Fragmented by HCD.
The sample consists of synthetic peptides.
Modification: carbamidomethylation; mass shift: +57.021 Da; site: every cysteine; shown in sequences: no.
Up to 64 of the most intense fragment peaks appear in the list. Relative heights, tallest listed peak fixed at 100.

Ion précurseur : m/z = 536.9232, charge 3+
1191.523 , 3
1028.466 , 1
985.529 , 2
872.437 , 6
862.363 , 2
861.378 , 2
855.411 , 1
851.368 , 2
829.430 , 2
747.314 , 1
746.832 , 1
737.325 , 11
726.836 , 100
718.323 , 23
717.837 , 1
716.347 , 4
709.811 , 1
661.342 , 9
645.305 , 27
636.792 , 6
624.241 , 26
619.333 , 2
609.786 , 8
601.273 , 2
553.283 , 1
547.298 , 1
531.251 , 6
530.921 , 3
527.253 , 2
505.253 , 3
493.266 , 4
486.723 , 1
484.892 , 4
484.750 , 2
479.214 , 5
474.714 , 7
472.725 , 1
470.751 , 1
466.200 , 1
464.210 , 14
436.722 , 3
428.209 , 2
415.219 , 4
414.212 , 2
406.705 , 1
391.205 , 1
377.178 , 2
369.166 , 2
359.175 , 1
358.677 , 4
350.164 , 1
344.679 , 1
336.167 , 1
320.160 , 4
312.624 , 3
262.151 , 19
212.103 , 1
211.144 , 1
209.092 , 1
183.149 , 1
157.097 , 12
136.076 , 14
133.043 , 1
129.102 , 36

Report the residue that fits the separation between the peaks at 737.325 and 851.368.
The gap equals 114.043 and corresponds to asparagine (N), which has a residue mass of 114.043.

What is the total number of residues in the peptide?
14 residues in total.

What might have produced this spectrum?
GVYARNPNLCSDSR
Assignment confidence: 0.99

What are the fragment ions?
129.102 -> a2 | 133.043 -> imm C(cam) | 136.076 -> imm Y | 157.097 -> b2 | 212.103 -> internal NP | 262.151 -> y2 | 312.624 -> y5++ | 320.160 -> b3 | 369.166 -> y6++ | 377.178 -> y3 | 428.209 -> b8-NH3++ | 436.722 -> b8++ | 464.210 -> y4 | 466.200 -> y8-NH3++ | 474.714 -> y8++ | 484.750 -> b9-NH3++ | 484.892 -> y12+++ | 493.266 -> b9++ | 505.253 -> internal YARN | 530.921 -> precursor-H2O+++ | 531.251 -> precursor-NH3+++ | 547.298 -> b5 | 601.273 -> y10-NH3++ | 609.786 -> y10++ | 624.241 -> y5 | 636.792 -> y11-NH3++ | 645.305 -> y11++ | 661.342 -> b6 | 718.323 -> y12-NH3++ | 726.836 -> y12++ | 737.325 -> y6 | 851.368 -> y7 | 855.411 -> b8-NH3 | 872.437 -> b8 | 985.529 -> b9